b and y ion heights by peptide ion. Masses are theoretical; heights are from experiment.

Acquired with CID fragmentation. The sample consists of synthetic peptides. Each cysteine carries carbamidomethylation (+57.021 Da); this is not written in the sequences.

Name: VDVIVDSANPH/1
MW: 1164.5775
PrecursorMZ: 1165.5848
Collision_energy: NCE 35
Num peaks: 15
367.1725 6 y3
427.2551 18 b4
438.2096 8 y4
525.2416 56 y5
526.3235 17 b5
640.2686 37 y6
641.3505 15 b6
728.3825 12 b7
739.3369 27 y7
799.4196 34 b8
852.4210 12 y8
913.4625 83 b9
951.4894 100 y9
1010.5153 19 b10
1066.5164 3 y10

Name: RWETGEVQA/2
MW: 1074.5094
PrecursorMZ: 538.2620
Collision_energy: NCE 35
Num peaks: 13
218.1135 11 y2
317.1819 7 y3
380.1747 2 b6++
429.7089 57 b7++
446.2245 3 y4
472.2303 8 b3
493.7382 100 b8++
503.2460 3 y5
573.2780 4 b4
604.2937 4 y6
630.2994 1 b5
759.3420 35 b6
858.4105 35 b7

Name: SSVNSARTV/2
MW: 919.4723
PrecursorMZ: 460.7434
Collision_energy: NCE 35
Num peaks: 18
175.0713 14 b2
219.1339 17 y2
274.1397 10 b3
324.1772 2 y6++
351.6801 5 b7++
373.7114 65 y7++
375.2350 32 y3
388.1827 23 b4
402.2039 27 b8++
417.2274 8 y8++
446.2722 48 y4
475.2147 11 b5
533.3042 49 y5
546.2518 5 b6
647.3471 100 y6
702.3529 27 b7
746.4155 23 y7
803.4006 12 b8

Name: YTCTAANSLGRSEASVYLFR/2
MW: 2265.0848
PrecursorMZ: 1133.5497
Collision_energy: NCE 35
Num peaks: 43
425.1489 3 b3
435.2714 10 y3
526.1966 3 b4
597.2337 3 b5
598.3348 21 y4
614.3276 3 y10++
642.8384 6 y11++
668.2708 4 b6
697.4032 14 y5
699.3804 11 y12++
706.3171 3 b13++
741.8357 1 b14++
742.8964 6 y13++
782.3138 6 b7
784.4352 24 y6
785.3517 10 b15++
799.9179 4 y14++
835.4365 13 y15++
855.4723 100 y7
869.3458 4 b8
870.9550 20 y16++
916.4176 4 b17++
921.4789 23 y17++
982.4299 3 b9
984.5149 19 y8
1001.4942 17 y18++
1039.4513 4 b10
1046.4939 3 b19++
1052.0181 4 y19++
1071.5470 60 y9
1195.5525 20 b11
1227.6481 1 y10
1282.5845 6 b12
1284.6696 6 y11
1397.7535 4 y12
1411.6271 57 b13
1482.6642 11 b14
1484.7856 4 y13
1569.6962 9 b15
1668.7646 20 b16
1669.8656 17 y15
1831.8279 11 b17
1944.9120 7 b18

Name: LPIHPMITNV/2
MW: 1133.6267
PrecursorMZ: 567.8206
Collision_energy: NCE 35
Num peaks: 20
211.1441 3 b2
232.1292 22 y2
324.2282 5 b3
333.1768 37 y3
401.7358 5 b7++
446.2609 8 y4
452.2597 16 b8++
461.2871 39 b4
462.7522 8 y8++
509.2811 84 b9++
511.2786 16 y9++
558.3398 30 b5
674.3542 39 y6
689.3803 22 b6
802.4644 100 b7
811.4131 6 y7
903.5121 53 b8
924.4971 5 y8
1017.5550 16 b9
1021.5499 4 y9

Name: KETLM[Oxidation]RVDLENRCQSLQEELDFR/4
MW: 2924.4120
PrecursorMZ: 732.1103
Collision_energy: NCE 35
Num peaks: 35
322.1874 85 y2
437.2143 3 y3
495.2579 15 b8++
550.2984 9 y4
551.7999 3 b9++
597.2943 6 b14+++
616.3212 9 b10++
626.3050 6 b15+++
646.3109 3 y15+++
663.9997 9 b16+++
679.3409 12 y5
706.6859 21 b17+++
717.6760 6 y17+++
749.7001 12 b18+++
751.3932 3 b12++
790.8779 3 y12++
792.7142 30 b19+++
808.3835 18 y6
818.7215 6 y19+++
830.4089 12 b20+++
831.4085 6 b13++
847.8994 39 y13++
856.4162 9 y20+++
890.0988 33 y21+++
895.4378 6 b14++
912.4207 52 y14++
933.1130 100 y22+++
936.4421 15 y7
938.9539 3 b15++
968.9627 30 y15++
995.4958 18 b16++
1026.4762 6 y16++
1059.5251 12 b17++
1124.0465 3 b18++
1188.5677 3 b19++

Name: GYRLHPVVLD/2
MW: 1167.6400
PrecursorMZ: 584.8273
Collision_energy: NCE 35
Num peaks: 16
247.1288 2 y2
314.1717 1 b5++
346.1973 3 y3
362.6981 3 b6++
377.1932 2 b3
412.2323 34 b7++
461.7665 100 b8++
474.7849 2 y8++
490.2773 3 b4
518.3085 47 b9++
542.3184 19 y5
556.3166 19 y9++
627.3362 39 b5
679.3774 1 y6
823.4573 16 b7
922.5258 6 b8